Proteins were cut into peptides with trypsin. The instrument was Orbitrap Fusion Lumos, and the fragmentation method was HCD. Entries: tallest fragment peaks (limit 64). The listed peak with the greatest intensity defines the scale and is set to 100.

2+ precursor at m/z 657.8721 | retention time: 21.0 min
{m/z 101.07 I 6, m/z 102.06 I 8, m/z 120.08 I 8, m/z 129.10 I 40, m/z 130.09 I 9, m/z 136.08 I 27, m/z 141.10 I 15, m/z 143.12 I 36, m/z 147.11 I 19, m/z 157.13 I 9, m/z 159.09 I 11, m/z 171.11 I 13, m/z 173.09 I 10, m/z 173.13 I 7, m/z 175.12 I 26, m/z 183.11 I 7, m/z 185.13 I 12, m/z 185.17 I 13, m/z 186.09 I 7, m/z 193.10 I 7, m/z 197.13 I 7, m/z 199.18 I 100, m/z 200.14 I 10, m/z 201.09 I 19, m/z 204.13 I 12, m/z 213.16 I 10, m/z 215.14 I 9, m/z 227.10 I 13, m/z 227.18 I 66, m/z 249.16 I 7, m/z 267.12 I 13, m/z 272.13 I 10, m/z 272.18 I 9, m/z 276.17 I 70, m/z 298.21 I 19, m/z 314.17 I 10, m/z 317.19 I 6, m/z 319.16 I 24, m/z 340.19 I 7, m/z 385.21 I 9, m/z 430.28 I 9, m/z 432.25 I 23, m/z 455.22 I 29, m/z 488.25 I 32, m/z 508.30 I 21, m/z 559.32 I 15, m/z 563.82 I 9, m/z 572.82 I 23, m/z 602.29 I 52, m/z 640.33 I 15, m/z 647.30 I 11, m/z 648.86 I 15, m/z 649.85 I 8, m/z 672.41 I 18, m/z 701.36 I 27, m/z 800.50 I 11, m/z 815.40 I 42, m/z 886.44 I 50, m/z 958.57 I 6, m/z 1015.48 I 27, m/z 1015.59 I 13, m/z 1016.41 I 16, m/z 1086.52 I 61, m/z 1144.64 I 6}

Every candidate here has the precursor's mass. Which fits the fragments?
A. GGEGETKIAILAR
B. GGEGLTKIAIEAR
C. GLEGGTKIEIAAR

GLEGGTKIEIAAR, choice C. Number of matched b and y ions: 1 for A, 4 for B and 12 for C.

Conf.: confident
Ion assignments:
m/z 102.06: E immonium
m/z 143.12: a_2
m/z 171.11: b_2
m/z 175.12: y_1
m/z 317.19: y_3
m/z 430.28: y_4
m/z 508.30: y_10^2
m/z 559.32: y_5
m/z 563.82: y_11-18^2
m/z 572.82: y_11^2
m/z 672.41: y_6
m/z 800.50: y_7
m/z 958.57: y_9
m/z 1015.59: y_10
m/z 1144.64: y_11